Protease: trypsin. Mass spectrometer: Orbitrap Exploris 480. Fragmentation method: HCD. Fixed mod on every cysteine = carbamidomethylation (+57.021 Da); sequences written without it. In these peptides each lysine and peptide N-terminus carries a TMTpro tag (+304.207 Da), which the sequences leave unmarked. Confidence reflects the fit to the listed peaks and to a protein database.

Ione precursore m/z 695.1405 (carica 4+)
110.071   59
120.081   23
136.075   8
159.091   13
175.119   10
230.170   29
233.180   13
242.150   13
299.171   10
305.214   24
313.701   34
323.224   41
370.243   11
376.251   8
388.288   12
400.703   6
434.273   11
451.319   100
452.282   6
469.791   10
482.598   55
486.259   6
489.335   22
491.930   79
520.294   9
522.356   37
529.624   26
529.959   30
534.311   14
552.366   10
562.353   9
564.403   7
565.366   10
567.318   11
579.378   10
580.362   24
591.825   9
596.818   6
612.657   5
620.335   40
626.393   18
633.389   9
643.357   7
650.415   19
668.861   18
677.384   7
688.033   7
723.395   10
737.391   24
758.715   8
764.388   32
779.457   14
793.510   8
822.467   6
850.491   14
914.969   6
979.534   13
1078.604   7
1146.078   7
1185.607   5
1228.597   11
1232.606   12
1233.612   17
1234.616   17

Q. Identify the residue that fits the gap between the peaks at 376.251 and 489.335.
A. The interval measures 113.084 and matches leucine or isoleucine (L/I), residue mass 113.084.

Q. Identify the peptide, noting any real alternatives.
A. AIHIQAEN[+0.9840]GPHLLVEAEQAK
Match confidence: 98%

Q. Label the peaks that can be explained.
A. immonium H (110.071) | internal IQ (242.150) | cleaved tag (305.214) | b3++ (313.701) | b4++ (370.243) | b1 (376.251) | b5++ (434.273) | y1 (451.319) | b6++ (469.791) | b2 (489.335) | b11+++ (491.930) | y2 (522.356) | b12+++ (529.624) | b12+++ M+1 (529.959) | b7++ (534.311) | b13+++ (567.318) | b8++ (591.825) | b9++ (620.335) | b3 (626.393) | y3-NH3 (633.389) | b15+++ (643.357) | y3 (650.415) | b10++ (668.861) | b11++ (737.391) | y4 (779.457) | y5 (850.491) | y6 (979.534) | y7 (1078.604)

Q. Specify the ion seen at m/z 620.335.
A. m/z 620.335 is labelled b9++, which refers to the first 9 residues (AIHIQAENG), charge 2+.

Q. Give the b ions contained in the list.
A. b1, b2, b3, b4, b5, b6, b7, b8, b9, b10, b11, b12, b13 and b15.